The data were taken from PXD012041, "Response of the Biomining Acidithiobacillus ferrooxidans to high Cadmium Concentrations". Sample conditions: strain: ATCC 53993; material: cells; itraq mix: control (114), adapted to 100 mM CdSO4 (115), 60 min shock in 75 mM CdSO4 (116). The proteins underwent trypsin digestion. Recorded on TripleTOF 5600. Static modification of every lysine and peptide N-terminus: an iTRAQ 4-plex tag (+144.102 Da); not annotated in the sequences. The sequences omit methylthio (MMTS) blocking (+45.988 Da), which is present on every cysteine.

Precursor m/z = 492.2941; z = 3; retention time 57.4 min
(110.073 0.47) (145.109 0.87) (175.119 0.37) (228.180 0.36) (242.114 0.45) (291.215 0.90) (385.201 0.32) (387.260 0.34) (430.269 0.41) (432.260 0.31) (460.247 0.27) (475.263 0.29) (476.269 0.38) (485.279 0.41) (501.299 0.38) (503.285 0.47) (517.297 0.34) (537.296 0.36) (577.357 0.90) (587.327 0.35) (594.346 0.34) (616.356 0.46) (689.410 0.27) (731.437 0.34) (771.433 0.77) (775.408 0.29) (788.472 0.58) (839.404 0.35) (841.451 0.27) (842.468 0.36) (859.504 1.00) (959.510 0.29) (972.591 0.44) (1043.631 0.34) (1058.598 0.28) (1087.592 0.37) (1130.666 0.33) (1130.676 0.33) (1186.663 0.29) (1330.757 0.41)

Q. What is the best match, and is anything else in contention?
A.
1. VTSALAGHFRK - 99%

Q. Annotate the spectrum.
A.
859.504: y6
577.357: y3-NH3
291.215: y1
145.109: whole tag
771.433: y5-NH3
788.472: y5
110.073: immonium H
503.285: b4
616.356: y10++
972.591: y7
485.279: b4-H2O
842.468: y6-NH3
731.437: y4
1043.631: y8
1130.666: y9
432.260: b3

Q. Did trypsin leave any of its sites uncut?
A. Missed cleavage count: 1; located after R10.